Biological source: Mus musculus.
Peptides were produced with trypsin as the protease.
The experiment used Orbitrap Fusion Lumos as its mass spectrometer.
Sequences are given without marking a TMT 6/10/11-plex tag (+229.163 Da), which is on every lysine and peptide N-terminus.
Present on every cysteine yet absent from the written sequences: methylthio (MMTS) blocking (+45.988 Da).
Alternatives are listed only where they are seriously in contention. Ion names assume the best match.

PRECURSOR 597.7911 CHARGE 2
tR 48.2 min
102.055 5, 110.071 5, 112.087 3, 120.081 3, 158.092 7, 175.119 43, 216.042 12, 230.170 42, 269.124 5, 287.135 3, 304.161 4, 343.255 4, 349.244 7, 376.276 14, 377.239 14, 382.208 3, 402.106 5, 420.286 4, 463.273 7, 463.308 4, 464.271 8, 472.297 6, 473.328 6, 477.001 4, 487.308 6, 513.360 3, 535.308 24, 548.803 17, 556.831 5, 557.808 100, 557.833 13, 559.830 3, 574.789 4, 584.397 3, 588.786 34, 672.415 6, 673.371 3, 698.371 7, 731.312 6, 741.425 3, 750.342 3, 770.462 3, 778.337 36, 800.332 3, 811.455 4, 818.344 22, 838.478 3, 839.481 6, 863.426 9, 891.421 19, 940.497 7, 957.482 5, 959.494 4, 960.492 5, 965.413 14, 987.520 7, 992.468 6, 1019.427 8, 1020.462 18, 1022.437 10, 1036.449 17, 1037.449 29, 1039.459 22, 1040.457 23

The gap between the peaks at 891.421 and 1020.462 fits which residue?
Gap 129.041: glutamate (E), residue mass 129.043.

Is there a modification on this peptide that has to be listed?
Yes, modified as follows: phosphorylation on Y4.

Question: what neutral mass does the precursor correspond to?
From (m/z − 1.00728) × 2 we get 1193.568 Da.

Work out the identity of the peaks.
175.119  y1
304.161  y2
731.312  y5
818.344  y6
377.239  b1
464.271  b2
535.308  b3
778.337  b4
891.421  b5
1020.462  b6
158.092  y1-NH3
287.135  y2-NH3
800.332  y6-H2O
349.244  a1
750.342  a4
863.426  a5
992.468  a6
548.803  prec-H3PO4++
588.786  prec-H2O++
402.106  int SAY(+79.97)
102.055  immonium E
112.087  immonium R-NH3
120.081  immonium F
216.042  immonium Y(ph)
230.170  tag ion

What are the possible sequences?
FSAY(+79.97)LER
Estimated confidence: 0.99
Not ruled out: none close

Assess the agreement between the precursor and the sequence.
Calculation gives m/z 597.7915, hence an error of -0.7 ppm.

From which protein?
Glycogen phosphorylase, muscle form (Pygm, Q9WUB3), residues 546 to 552.

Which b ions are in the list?
b1, b2, b3, b4, b5 and b6.